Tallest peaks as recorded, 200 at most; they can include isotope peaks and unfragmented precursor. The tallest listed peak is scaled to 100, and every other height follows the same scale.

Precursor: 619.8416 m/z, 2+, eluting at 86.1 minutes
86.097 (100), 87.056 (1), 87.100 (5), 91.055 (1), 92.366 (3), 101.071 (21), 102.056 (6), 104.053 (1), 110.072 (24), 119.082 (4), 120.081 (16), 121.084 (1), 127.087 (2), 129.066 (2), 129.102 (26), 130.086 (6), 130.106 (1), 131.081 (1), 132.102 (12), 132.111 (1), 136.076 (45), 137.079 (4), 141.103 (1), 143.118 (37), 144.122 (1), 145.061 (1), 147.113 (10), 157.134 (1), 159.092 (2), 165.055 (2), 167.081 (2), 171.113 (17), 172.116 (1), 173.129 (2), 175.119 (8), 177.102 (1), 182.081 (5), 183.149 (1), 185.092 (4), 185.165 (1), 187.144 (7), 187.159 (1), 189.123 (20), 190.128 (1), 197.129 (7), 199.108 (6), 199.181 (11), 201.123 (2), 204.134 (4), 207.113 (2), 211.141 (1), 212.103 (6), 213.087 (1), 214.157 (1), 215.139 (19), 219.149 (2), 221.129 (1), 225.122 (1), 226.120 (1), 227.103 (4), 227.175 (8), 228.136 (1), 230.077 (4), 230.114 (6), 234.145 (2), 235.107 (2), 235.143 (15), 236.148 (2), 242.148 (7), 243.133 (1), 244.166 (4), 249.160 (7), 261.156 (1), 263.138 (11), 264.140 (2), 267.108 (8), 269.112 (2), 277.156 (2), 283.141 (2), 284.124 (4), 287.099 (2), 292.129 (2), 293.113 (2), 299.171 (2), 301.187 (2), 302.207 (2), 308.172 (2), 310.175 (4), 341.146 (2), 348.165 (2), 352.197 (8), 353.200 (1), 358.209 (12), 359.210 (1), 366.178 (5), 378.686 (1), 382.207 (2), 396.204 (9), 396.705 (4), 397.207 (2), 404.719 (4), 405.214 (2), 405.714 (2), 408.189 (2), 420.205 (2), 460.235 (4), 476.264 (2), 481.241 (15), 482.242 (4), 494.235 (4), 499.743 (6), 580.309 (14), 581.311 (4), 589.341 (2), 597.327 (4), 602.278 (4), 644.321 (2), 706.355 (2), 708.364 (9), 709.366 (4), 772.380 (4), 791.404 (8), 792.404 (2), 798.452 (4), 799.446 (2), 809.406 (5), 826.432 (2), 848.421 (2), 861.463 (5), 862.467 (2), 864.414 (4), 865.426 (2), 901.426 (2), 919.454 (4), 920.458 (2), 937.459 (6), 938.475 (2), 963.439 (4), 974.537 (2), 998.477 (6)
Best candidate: TIHEVQTQLGI (0.99)
Modified residues: none; Elemental formula: C54H91N15O18; Calculated monoisotopic mass: 1237.6667 Da; Intensity explained: 45%; Precursor neutral mass: 1237.669 Da; Order not fixed by the main ion series: T1-I2
Ions assigned: 86.097 immonium L/I, 87.100 immonium L/I isotope, 101.071 immonium Q, 102.056 immonium E, 110.072 immonium H, 132.102 y1, 171.113 y2-H2O, 172.116 y2-H2O isotope, 187.144 a2, 189.123 y2, 190.128 y2 isotope, 197.129 b2-H2O, 215.139 b2, 299.171 internal QLG, 302.207 y3, 348.165 internal HEV-H2O, 352.197 b3, 353.200 b3 isotope, 366.178 internal HEV, 396.204 b7-H2O^2, 396.705 b7-H2O^2 isotope, 397.207 b7-H2O^2 2nd isotope, 405.214 b7^2, 405.714 b7^2 isotope, 460.235 b8-H2O^2, 481.241 b4, 482.242 b4 isotope, 494.235 internal HEVQ, 580.309 b5, 581.311 b5 isotope, 708.364 b6, 709.366 b6 isotope, 791.404 b7-H2O, 792.404 b7-H2O isotope, 809.406 b7, 919.454 b8-H2O, 920.458 b8-H2O isotope, 937.459 b8

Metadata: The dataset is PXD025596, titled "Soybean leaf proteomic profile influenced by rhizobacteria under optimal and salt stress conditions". The sample derives from Glycine max. Sample details: material: leaf; setting: growth chamber, vermiculite; time: 28 days after planting. Protein cleavage by trypsin. Analysis was carried out on Q Exactive HF.